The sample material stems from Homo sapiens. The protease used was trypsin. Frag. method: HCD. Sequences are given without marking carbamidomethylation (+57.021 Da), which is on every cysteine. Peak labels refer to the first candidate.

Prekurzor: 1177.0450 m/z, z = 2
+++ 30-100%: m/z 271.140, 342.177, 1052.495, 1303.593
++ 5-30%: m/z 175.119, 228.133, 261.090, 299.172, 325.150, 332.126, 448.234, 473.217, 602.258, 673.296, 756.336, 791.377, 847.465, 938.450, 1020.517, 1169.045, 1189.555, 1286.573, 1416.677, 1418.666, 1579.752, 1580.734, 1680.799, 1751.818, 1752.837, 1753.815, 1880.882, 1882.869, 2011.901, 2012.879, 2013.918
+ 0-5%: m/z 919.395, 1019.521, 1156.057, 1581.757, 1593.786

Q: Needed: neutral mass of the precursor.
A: M = (m/z − 1.00728) × 2 = 2352.075 Da.

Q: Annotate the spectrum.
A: {"y1 +R": 175.119, "y3 +CL": 448.234, "y6 +SQQ": 791.377, "y7 +F": 938.450, "y8 +N": 1052.495, "y9 +H": 1189.555, "y10 +N": 1303.593, "y11 +I": 1416.677, "y12 +Y": 1579.752, "y13 +T": 1680.799, "y14 +A": 1751.818, "y15 +E": 1880.882, "y16 +M": 2011.901, "b2 +[Carbamyl]-NL": 271.140, "b3 +A": 342.177, "b4 +M": 473.217, "b5 +E": 602.258, "b6 +A": 673.296, "y10-NH3": 1286.573, "b3-NH3": 325.150, "b7-H2O": 756.336, "b8-H2O": 919.395, "int. IN": 228.133, "int. ME": 261.090, "int. AME": 332.126}

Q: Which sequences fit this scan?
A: [Carbamyl]-NLAMEATYINHNFSQQCLR (0.99)

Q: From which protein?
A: Eukaryotic translation initiation factor 3 subunit D (EIF3D, O15371), residues 311 to 329.

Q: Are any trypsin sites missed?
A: Missed cleavages: none.